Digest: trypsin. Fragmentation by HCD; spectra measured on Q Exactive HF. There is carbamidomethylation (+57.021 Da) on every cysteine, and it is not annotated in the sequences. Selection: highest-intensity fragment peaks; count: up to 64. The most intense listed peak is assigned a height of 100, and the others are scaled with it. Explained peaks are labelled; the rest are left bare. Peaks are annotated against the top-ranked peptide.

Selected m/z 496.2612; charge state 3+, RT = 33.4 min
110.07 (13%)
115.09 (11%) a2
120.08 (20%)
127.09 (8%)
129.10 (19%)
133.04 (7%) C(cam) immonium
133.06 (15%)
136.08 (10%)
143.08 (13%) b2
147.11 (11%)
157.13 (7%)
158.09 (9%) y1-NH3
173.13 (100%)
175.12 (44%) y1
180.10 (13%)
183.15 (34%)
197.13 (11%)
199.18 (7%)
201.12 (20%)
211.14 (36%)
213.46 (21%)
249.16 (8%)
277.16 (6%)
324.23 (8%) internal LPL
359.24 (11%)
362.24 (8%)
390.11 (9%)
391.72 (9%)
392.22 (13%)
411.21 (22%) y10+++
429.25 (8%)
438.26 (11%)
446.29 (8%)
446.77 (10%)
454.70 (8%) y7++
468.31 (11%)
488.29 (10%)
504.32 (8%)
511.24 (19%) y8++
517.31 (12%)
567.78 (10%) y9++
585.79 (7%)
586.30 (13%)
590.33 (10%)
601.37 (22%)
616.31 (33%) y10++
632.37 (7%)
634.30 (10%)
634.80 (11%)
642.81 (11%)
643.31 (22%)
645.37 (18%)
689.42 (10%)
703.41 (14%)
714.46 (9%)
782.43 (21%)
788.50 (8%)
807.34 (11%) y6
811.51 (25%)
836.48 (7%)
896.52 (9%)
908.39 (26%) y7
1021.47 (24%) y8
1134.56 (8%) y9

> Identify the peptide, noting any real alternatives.
1. AALPLLTNDDCKR	99%